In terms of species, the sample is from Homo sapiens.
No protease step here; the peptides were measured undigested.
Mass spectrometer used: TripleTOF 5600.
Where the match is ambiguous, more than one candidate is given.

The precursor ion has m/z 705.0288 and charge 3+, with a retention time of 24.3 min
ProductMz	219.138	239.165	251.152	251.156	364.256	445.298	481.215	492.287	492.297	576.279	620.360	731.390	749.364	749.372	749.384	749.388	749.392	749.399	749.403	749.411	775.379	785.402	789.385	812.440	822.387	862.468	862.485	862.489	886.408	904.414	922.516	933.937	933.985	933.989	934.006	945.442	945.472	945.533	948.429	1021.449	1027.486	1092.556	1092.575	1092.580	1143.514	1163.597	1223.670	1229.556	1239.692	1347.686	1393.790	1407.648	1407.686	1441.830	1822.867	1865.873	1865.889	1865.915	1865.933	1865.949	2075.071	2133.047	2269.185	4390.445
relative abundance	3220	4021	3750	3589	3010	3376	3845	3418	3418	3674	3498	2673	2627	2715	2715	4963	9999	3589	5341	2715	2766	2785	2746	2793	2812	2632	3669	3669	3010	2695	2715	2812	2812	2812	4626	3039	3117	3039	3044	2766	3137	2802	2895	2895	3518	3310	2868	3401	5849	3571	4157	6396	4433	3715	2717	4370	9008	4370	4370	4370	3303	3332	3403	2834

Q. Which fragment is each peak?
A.
  822.39 y_7
  251.15 b_2
  492.30 b_4
  620.36 b_5
  749.39 b_6
  862.49 b_7
  1092.58 b_9
  1163.60 b_10
  812.44 b_14^2
  933.99 b_16^2
  731.39 b_6-H2O
  945.53 b_8-H2O

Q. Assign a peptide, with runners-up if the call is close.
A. {"HLLQQELTEAQKGFQDVE": "99%"}

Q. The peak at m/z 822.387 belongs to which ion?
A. The signal at m/z 822.387 corresponds to y_7, namely the last 7 residues (KGFQDVE), charge 1+.